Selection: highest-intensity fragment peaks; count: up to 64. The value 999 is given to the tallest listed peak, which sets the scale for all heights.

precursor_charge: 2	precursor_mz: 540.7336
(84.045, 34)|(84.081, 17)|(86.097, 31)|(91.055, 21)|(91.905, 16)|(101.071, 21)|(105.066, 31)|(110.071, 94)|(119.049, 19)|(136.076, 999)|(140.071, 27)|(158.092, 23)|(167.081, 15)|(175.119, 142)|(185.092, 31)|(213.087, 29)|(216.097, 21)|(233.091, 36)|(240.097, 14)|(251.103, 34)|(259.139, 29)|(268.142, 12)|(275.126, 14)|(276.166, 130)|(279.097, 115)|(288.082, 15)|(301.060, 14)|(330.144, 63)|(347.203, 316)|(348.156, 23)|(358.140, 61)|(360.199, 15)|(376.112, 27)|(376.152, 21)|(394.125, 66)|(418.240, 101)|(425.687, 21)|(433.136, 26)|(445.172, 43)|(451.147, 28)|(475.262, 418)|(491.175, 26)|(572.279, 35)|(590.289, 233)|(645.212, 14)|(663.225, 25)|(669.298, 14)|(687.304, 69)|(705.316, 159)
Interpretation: [Gln->pyro-Glu]-QTYDDGAATR
Posterior probability: 0.99
Next best: n/a
Precursor mass error: +0.6 ppm
Explained intensity: 85%
Source protein: Zinc finger CCCH domain-containing protein 14 (ZC3H14, Q6PJT7)
Protein positions: 145-154
Measured neutral mass: 1079.453 Da
Residues the ladder does not order: Q1-T2
Identified fragments: 84.045: a1; 101.071: Imm-Q; 136.076: Imm-Y; 158.092: y1-NH3; 175.119: y1; 185.092: a2; 213.087: b2; 251.103: int(YD-CO); 259.139: y2-NH3; 276.166: y2; 279.097: int(YD); 288.082: int(DDG); 347.203: y3; 348.156: a3; 358.140: b3-H2O; 376.152: b3; 394.125: int(YDD); 418.240: y4; 425.687: y8-H2O²⁺; 451.147: int(YDDG); 475.262: y5; 491.175: b4; 572.279: y6-H2O; 590.289: y6; 645.212: b6-H2O; 663.225: b6; 687.304: y7-H2O; 705.316: y7

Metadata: The sample was obtained from Homo sapiens. Proteins were digested with trypsin. Peptide fragmentation: HCD.